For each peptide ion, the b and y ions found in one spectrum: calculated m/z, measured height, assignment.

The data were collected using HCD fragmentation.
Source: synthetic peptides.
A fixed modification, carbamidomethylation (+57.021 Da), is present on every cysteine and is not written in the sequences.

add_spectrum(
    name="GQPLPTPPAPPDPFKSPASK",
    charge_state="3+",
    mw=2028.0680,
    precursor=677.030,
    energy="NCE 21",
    moz=np.array([147.113, 186.087, 283.140, 396.224, 431.245, 493.277, 585.811, 594.325, 621.330, 669.856, 718.383, 768.906, 817.433, 861.483, 873.975, 922.501, 1170.615, 1338.705, 1435.758]),
    h=np.array([1, 27, 8, 20, 4, 1, 3, 1, 1, 1, 26, 3, 100, 1, 4, 58, 1, 1, 1]),
    label=["y1", "b2", "b3", "b4", "y8 2+", "b5", "y11 2+", "b6", "y12 2+", "y13 2+", "y14 2+", "y15 2+", "y16 2+", "y8", "y17 2+", "y18 2+", "y11", "y13", "y14"]
)

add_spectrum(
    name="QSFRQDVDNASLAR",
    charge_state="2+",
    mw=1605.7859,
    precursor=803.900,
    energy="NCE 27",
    moz=np.array([175.119, 216.098, 246.156, 446.272, 517.309, 519.267, 622.821, 624.784, 631.352, 647.326, 739.871, 746.379, 762.353, 845.448, 960.474, 976.448, 1088.533, 1432.682]),
    h=np.array([31, 5, 5, 4, 5, 7, 5, 5, 100, 5, 5, 10, 45, 47, 9, 75, 12, 15]),
    label=["y1", "b2", "y2", "y4", "y5", "b4", "y11 2+", "b11 2+", "y6", "b5", "y13 2+", "y7", "b6", "y8", "y9", "b8", "y10", "b13"]
)

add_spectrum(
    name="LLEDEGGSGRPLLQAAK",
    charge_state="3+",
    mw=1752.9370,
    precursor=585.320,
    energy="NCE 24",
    moz=np.array([147.113, 218.150, 227.175, 356.218, 471.245, 477.298, 549.325, 577.836, 600.288, 642.357, 699.870, 764.392, 820.934, 1111.538]),
    h=np.array([3, 1, 23, 3, 2, 1, 2, 12, 1, 9, 24, 100, 19, 1]),
    label=["y1", "y2", "b2", "b3", "b4", "y9 2+", "y11 2+", "y12 2+", "b5", "y13 2+", "y14 2+", "y15 2+", "y16 2+", "b11"]
)

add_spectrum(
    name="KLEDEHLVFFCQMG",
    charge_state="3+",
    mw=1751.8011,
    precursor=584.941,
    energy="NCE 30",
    moz=np.array([207.080, 242.186, 335.138, 371.229, 376.682, 433.224, 482.759, 486.256, 495.169, 556.293, 615.298, 629.827, 709.842, 752.357, 773.872, 865.441, 964.510, 1111.578, 1258.647]),
    h=np.array([36, 2, 2, 1, 9, 19, 43, 8, 1, 100, 1, 75, 32, 8, 24, 9, 19, 8, 5]),
    label=["y2", "b2", "y3", "b3", "b6 2+", "b7 2+", "b8 2+", "b4", "y4", "b9 2+", "b5", "b10 2+", "b11 2+", "b6", "b12 2+", "b7", "b8", "b9", "b10"]
)

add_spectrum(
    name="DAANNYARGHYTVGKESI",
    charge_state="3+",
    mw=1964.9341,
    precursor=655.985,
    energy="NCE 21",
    moz=np.array([132.102, 187.071, 219.134, 258.108, 348.177, 372.151, 448.740, 486.194, 517.269, 533.293, 535.742, 545.780, 617.273, 623.831, 632.361, 659.349, 667.797, 717.331, 733.409, 740.881, 797.902, 809.890, 854.924, 874.411, 890.442, 896.472, 917.927, 1070.476]),
    h=np.array([8, 40, 33, 21, 5, 10, 6, 8, 9, 24, 100, 3, 91, 13, 23, 38, 42, 18, 50, 23, 36, 20, 58, 31, 49, 33, 12, 5]),
    label=["y1", "b2", "y2", "b3", "y3", "b4", "y8 2+", "b5", "y9 2+", "y5", "b10 2+", "y10 2+", "b11 2+", "y11 2+", "y6", "y12 2+", "b12 2+", "b13 2+", "y7", "y13 2+", "y14 2+", "b15 2+", "y15 2+", "b16 2+", "y16 2+", "y8", "b17 2+", "b10"]
)

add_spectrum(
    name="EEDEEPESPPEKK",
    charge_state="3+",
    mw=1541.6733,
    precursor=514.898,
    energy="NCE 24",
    moz=np.array([138.108, 147.113, 251.155, 259.092, 275.208, 299.682, 343.198, 374.119, 404.250, 407.719, 456.245, 501.303, 503.162, 520.767, 585.288, 598.356, 632.205, 642.801, 685.388, 707.323, 729.257, 814.430, 858.300, 911.483, 945.332, 1040.526]),
    h=np.array([1, 2, 1, 6, 5, 9, 10, 8, 1, 1, 100, 4, 1, 17, 16, 10, 4, 59, 9, 3, 1, 2, 1, 5, 1, 1]),
    label=["y2 2+", "y1", "y4 2+", "b2", "y2", "y5 2+", "y6 2+", "b3", "y3", "y7 2+", "y8 2+", "y4", "b4", "y9 2+", "y10 2+", "y5", "b5", "y11 2+", "y6", "y12 2+", "b6", "y7", "b7", "y8", "b8", "y9"]
)

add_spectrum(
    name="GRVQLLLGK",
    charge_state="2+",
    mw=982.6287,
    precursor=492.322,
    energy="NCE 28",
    moz=np.array([147.113, 204.134, 214.130, 277.674, 313.198, 317.218, 334.216, 390.758, 430.302, 441.257, 543.386, 554.341, 667.425, 671.445, 770.513, 780.509, 837.531]),
    h=np.array([23, 76, 3, 6, 1, 35, 9, 3, 7, 9, 3, 34, 84, 2, 5, 100, 41]),
    label=["y1", "y2", "b2", "b5 2+", "b3", "y3", "b6 2+", "b7 2+", "y4", "b4", "y5", "b5", "b6", "y6", "y7", "b7", "b8"]
)

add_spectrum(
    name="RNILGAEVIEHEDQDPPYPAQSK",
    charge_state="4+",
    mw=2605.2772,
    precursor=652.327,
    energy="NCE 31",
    moz=np.array([147.113, 234.145, 249.163, 265.650, 362.203, 377.714, 384.235, 395.708, 427.248, 433.241, 444.235, 497.319, 530.293, 554.341, 606.299, 616.841, 618.295, 625.378, 681.362, 693.357, 738.876, 754.421, 790.409, 802.905, 853.489, 860.418, 887.462, 908.945, 966.573, 1095.616]),
    h=np.array([23, 11, 3, 8, 4, 4, 7, 11, 3, 7, 53, 6, 90, 13, 6, 14, 4, 12, 12, 20, 23, 30, 36, 12, 11, 100, 16, 8, 8, 14]),
    label=["y1", "y2", "b4 2+", "y5 2+", "y3", "b7 2+", "b3", "y7 2+", "b8 2+", "y4", "y8 2+", "b4", "y5", "b5", "b16 3+", "b11 2+", "y16 3+", "b6", "b12 2+", "y6", "b13 2+", "b7", "y7", "b14 2+", "b8", "b15 2+", "y8", "b16 2+", "b9", "b10"]
)

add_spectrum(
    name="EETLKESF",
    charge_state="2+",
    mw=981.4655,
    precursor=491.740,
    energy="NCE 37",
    moz=np.array([166.086, 253.118, 259.092, 312.174, 360.140, 362.697, 382.161, 409.201, 427.219, 510.256, 601.319, 623.340, 724.388, 730.362, 817.394]),
    h=np.array([100, 27, 16, 1, 5, 1, 5, 39, 10, 84, 3, 21, 13, 2, 2]),
    label=["y1", "y2", "b2", "y5 2+", "b3", "y6 2+", "y3", "b7 2+", "y7 2+", "y4", "b5", "y5", "y6", "b6", "b7"]
)

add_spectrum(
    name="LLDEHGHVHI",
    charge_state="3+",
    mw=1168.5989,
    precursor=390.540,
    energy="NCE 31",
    moz=np.array([132.102, 227.175, 269.161, 350.188, 368.229, 414.709, 472.223, 505.288, 519.759, 528.765, 562.310, 699.369, 802.384, 828.411, 943.438]),
    h=np.array([8, 5, 100, 36, 11, 9, 42, 10, 2, 21, 37, 14, 4, 3, 6]),
    label=["y1", "b2", "y2", "y6 2+", "y3", "y7 2+", "y8 2+", "y4", "b9 2+", "y9 2+", "y5", "y6", "b7", "y7", "y8"]
)

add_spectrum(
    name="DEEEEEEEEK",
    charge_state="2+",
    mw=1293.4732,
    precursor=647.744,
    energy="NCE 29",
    moz=np.array([147.113, 245.077, 276.155, 374.119, 405.198, 503.162, 534.241, 632.205, 663.283, 792.326, 921.368, 1050.411]),
    h=np.array([11, 100, 20, 23, 13, 8, 23, 3, 31, 51, 66, 80]),
    label=["y1", "b2", "y2", "b3", "y3", "b4", "y4", "b5", "y5", "y6", "y7", "y8"]
)